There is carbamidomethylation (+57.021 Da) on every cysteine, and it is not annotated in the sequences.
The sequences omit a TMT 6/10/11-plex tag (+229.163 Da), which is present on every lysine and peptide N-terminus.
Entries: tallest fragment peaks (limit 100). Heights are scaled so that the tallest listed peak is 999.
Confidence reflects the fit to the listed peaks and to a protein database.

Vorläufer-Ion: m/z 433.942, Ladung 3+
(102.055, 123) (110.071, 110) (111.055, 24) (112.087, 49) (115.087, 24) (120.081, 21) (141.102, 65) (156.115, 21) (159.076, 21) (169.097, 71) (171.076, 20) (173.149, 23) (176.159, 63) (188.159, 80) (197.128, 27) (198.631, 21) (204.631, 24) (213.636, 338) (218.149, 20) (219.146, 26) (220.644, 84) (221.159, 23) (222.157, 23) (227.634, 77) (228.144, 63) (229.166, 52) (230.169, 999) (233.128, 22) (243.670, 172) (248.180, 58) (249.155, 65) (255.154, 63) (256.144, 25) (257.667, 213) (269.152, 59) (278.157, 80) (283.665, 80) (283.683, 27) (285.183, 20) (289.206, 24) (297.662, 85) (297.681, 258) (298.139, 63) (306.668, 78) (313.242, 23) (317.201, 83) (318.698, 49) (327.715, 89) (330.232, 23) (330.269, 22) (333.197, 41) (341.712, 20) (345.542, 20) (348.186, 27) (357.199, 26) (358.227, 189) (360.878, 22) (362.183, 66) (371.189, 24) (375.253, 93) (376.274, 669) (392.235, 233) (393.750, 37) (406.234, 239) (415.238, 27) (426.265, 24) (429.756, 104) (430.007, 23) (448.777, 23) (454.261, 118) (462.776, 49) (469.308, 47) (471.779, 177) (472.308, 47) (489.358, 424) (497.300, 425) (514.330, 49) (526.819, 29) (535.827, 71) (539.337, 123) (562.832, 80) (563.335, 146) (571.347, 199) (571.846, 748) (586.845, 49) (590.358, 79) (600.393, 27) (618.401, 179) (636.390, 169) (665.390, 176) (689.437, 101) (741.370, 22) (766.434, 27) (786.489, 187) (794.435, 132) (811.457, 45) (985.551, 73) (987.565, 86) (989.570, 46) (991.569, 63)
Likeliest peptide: QRPAEIK (confidence 99%)
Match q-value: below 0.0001
Source protein: Keratin, type I cytoskeletal 14 (KRT14, P02533)
Residues: 154-160
Neutral mass: 1298.804 Da
Residues whose order the peaks leave open: none
Fragment ions: 102.055: imm E; 112.087: imm R-NH3; 230.169: intact tag; 249.155: b2-NH3++; 257.667: b2++; 297.681: b3-NH3++; 298.139: internal-PAE; 330.232: a1; 333.197: b4-NH3++; 341.712: b4++; 358.227: b1; 376.274: y1; 393.750: y5++; 406.234: b5++; 454.261: b6-NH3++; 462.776: b6++; 489.358: y2; 497.300: b2-NH3; 514.330: b2; 600.393: y3-H2O; 618.401: y3; 665.390: b4-NH3; 689.437: y4; 786.489: y5; 794.435: b5-NH3; 811.457: b5

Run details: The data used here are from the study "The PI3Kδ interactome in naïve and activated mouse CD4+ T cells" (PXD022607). The sample was prepared from Mus musculus. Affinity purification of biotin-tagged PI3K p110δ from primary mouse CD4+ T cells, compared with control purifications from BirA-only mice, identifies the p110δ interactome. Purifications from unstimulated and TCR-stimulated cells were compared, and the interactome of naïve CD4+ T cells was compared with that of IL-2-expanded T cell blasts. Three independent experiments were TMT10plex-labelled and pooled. Sample conditions: material: CD4+ T cell blasts; extract: streptavidin affinity purification; mixed: p110δ-AviTag vs control pull-down, unstimulated vs TCR-stimulated. Protease used: trypsin. Tandem mass spectra were obtained on Q Exactive Plus by means of HCD fragmentation.